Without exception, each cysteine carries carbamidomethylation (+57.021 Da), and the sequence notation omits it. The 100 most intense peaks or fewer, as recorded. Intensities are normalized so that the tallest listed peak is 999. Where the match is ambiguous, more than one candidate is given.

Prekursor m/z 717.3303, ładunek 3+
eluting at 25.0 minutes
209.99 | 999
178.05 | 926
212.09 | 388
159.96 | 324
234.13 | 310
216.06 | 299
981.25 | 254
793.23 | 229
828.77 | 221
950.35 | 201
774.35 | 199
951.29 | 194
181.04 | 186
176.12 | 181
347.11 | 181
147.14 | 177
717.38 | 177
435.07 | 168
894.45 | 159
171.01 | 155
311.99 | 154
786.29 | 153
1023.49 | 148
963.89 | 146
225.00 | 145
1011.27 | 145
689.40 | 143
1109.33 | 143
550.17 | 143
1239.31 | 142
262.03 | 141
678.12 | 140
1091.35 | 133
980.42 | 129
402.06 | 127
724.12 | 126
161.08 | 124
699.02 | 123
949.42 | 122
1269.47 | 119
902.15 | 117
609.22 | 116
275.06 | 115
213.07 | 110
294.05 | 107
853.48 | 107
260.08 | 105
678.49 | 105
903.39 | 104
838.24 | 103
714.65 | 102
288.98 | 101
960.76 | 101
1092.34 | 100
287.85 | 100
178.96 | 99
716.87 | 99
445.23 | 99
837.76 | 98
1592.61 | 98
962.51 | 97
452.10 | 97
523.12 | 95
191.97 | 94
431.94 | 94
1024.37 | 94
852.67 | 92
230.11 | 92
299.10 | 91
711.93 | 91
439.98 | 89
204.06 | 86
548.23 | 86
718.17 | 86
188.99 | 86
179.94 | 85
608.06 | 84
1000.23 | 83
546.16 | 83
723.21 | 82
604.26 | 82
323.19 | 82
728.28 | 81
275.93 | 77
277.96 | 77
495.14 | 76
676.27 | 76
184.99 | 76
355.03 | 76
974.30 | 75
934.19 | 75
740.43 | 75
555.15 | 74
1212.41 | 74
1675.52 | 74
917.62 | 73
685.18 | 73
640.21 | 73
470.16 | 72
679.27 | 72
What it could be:
#1 KTSQLTDHSEETN(+0.98)SDELSK (prob. 0.98)
Modifications: deamidation on N13 | Elemental formula: C86H140N24O40 | Calculated mass: 2148.9659 Da | Bonds covered: 14 of 18 | Precursor neutral mass: 2148.969 Da | Stretches of unproven order: K1-T2, T6-D7, S9-E10, S14-D15
Explained peaks: 147.14 -> y1, 234.13 -> y2, 347.11 -> y3, 678.49 -> y6, 793.23 -> y7, 894.45 -> y8, 1023.49 -> y9, 1239.31 -> y11, 1592.61 -> y14, 853.48 -> y15^2, 917.62 -> y16^2, 230.11 -> b2, 445.23 -> b4, 774.35 -> b7, 838.24 -> b15^2, 216.06 -> y2-18, 212.09 -> b2-18, 299.10 -> b3-18, 555.15 -> b10-18^2, 1024.37 -> y9 iso1

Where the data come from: Protease for the digest: trypsin. The fragments were produced by HCD. Expect fragment mass errors of up to 0.5 m/z.